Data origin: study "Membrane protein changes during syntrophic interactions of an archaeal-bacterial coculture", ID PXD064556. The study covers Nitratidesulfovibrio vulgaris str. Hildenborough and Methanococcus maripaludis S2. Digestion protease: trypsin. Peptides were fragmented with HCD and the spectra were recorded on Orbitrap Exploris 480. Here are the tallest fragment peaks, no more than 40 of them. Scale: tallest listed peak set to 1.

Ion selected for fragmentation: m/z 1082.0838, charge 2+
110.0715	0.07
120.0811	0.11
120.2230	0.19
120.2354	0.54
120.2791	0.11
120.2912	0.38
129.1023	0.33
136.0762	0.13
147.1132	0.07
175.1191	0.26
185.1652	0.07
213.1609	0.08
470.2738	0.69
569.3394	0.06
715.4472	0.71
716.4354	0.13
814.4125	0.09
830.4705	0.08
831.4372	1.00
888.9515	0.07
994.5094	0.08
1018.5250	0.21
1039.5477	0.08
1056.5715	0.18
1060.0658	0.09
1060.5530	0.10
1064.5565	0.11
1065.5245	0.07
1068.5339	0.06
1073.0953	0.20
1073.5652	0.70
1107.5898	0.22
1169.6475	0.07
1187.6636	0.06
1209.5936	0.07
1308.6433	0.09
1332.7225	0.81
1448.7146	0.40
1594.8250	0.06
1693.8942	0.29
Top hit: RVVDVFDYLPEDTQVLVR, probability 0.99
Modified residues: none
Calculated monoisotopic mass: 2162.1372 Da
Error: +7.3 ppm
Intensity explained: 68%
Backbone bonds with an ion: 9 of 17
Species: Methanococcus maripaludis
Residues whose order the peaks leave open: R1-D4, F6-D7, P10-E11, T13-V15, L16-V17
Peak annotations:
175.1191  y1
715.4472  y6
830.4705  y7
1056.5715  y9
1169.6475  y10
1332.7225  y11
1594.8250  y13
1693.8942  y14
470.2738  b4
569.3394  b5
831.4372  b7
994.5094  b8
1107.5898  b9
1448.7146  b12
888.9515  b15^2
1039.5477  y9-NH3
814.4125  b7-NH3
1073.5652  p-NH3^2
185.1652  int VL-CO
213.1609  int VL
120.0811  immonium F
136.0762  immonium Y